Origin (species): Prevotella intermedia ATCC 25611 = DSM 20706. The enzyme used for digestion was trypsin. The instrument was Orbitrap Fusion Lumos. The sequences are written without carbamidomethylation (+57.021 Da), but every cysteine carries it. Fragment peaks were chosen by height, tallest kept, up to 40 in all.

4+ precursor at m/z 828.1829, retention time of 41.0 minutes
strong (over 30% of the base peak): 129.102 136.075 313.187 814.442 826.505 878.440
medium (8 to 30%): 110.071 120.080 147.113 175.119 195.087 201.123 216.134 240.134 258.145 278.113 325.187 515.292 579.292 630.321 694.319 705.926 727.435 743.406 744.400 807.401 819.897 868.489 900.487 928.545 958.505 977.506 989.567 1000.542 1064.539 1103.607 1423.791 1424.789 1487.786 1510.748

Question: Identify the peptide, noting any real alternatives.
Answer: VGTIKDIVYNYEDPSKPINVSVAIDKEM[Oxidation]R, probability 99%

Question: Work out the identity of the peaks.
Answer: [(129.102, "a2"), (136.075, "imm Y"), (175.119, "y1"), (216.134, "SK internal"), (240.134, "b3-H2O"), (258.145, "b3"), (278.113, "YN internal"), (313.187, "PSK internal"), (325.187, "PIN internal"), (515.292, "y4-CH4SO"), (579.292, "y4"), (630.321, "y11-H2O++"), (694.319, "y5"), (727.435, "b7"), (743.406, "y6-CH4SO"), (744.400, "y13++"), (807.401, "y6"), (814.442, "y7-CH4SO"), (826.505, "b8"), (868.489, "y16-CH4SO++"), (878.440, "y7"), (900.487, "y16++"), (977.506, "y8"), (989.567, "b9"), (1000.542, "y9-CH4SO"), (1064.539, "y9"), (1103.607, "b10"), (1423.791, "y13-CH4SO"), (1424.789, "y13-CH4SO 13C"), (1487.786, "y13"), (1510.748, "b13")]

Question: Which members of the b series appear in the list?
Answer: b3, b7, b8, b9, b10 and b13.

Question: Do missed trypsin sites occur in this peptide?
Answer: Yes; the enzyme missed 2, after K5 and K26.

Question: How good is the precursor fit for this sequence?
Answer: +1.9 ppm, based on a calculated m/z of 828.1813.

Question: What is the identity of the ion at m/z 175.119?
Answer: The peak at m/z 175.119 is assigned to y1, which represents the last residue (R), charge 1+.